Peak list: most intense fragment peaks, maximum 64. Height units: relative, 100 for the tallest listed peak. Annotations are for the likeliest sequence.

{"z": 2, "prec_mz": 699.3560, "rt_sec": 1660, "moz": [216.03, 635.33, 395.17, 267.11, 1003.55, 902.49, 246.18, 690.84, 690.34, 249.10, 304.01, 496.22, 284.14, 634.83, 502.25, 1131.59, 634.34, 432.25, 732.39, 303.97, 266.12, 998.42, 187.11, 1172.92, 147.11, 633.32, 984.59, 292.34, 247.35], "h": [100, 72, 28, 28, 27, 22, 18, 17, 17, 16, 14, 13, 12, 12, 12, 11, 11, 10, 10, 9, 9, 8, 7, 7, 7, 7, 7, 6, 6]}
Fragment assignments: 147.11 y1, 246.18 y2, 249.10 b2-18, 266.12 int HQ, 267.11 b2, 395.17 b3, 432.25 y4, 496.22 b4, 634.83 y12^2+, 690.34 parent-18^2+, 690.84 parent-17^2+, 732.39 y7, 902.49 y9, 1003.55 y10, 1131.59 y11
Hits: {"[Acetyl]-SHQTGIQATGEVK": "very strong"}
PTMs: acetylation on the N-terminus | Elemental formula: C58H96N18O22 | Calculated mass: 1396.6947 Da | Mass error: +2.0 ppm | Intensity explained: 47% | Source protein: Twinfilin-1 (twf1b, Q6DKF4) | Protein positions: 2-14

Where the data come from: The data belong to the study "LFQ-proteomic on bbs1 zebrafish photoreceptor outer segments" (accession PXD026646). Taxon: Danio rerio. Experimental condition: material: photoreceptor outer segments (retina); genotype: wild type sibling; time: adult, 5 months; extract: sucrose gradient enriched outer segments. The peptides come from proteins digested with trypsin. Note that the data were acquired on Q Exactive HF with HCD fragmentation.